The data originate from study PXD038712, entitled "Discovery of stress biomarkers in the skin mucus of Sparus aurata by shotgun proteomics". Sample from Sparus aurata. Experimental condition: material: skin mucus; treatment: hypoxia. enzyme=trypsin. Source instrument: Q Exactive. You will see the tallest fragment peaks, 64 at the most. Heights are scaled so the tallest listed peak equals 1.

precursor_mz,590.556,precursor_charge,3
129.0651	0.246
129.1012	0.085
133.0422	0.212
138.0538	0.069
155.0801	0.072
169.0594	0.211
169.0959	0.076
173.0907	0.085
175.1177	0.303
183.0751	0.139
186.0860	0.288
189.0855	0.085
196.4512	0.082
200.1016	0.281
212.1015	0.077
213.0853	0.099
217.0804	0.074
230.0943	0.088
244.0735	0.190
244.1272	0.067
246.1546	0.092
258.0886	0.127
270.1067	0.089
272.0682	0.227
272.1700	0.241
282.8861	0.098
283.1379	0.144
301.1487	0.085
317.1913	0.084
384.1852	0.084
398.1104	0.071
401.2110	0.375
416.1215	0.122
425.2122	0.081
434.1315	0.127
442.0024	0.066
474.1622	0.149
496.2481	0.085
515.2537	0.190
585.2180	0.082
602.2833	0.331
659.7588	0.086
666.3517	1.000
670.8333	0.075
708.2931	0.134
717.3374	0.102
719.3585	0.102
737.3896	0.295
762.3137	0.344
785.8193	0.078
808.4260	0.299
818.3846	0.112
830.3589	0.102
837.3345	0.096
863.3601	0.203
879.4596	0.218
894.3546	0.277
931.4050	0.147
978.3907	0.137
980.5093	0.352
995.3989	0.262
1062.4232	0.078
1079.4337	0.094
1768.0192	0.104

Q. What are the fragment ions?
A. [(401.21, "y3"), (762.31, "y6"), (602.28, "y5"), (175.12, "y1"), (272.07, "b2-H2O"), (133.04, "imm C(cam)"), (863.36, "y7"), (515.25, "y4"), (474.16, "internal PC(cam)TD"), (978.39, "y8"), (434.13, "b4"), (416.12, "b4-H2O"), (1079.43, "y9"), (659.76, "y11-H2O²⁺"), (384.19, "y3-NH3")]

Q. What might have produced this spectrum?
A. EC(cam)GSPC(cam)TDTC(cam)SNPER
Reliability: near certain
Likely interfering peptide: GQTGEEM(ox)DAAR/2 at m/z 590.75, with b2 186.09, y2 246.15, y3 317.19, y6 708.29, y7 837.33, y8 894.35, y9 995.40